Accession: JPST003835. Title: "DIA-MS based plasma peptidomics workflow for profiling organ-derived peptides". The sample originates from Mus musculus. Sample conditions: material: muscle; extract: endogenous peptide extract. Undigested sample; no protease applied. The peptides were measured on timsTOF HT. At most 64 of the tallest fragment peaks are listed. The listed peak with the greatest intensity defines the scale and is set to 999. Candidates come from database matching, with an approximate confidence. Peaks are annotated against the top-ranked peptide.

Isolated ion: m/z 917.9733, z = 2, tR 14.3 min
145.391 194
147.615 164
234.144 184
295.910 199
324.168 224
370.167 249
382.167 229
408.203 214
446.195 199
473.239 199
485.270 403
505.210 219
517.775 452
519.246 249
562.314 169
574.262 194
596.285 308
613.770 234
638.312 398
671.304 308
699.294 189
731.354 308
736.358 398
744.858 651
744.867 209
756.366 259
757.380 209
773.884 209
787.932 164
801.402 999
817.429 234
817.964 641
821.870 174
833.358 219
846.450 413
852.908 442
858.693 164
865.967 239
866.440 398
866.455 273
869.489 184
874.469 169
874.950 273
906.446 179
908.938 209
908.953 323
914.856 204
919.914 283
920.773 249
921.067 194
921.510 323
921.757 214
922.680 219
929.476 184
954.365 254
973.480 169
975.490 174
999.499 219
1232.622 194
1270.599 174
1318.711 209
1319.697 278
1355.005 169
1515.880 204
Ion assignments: b9 at 801.40, b15++ at 744.86, y9++ at 517.78, b15-NH3++ at 736.36, prec-H2O++ at 908.95, b5 at 370.17, y15++ at 817.43, b11-NH3 at 999.50, y12 at 1318.71, b7 at 574.26, y2 at 234.14, b10 at 929.48, y8 at 906.45, y5 at 562.31, y17++ at 874.47
Proposed peptides: {"SGGPAFGQVKSQESQIKS": "99%"}
Intensity explained: 28% | Bonds covered: 10 of 17 | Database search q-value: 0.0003 | Neutral mass: 1833.932 Da | Order not fixed by the main ion series: P4-A5, Q8-V9, S11-E13, S14-Q15, K17-S18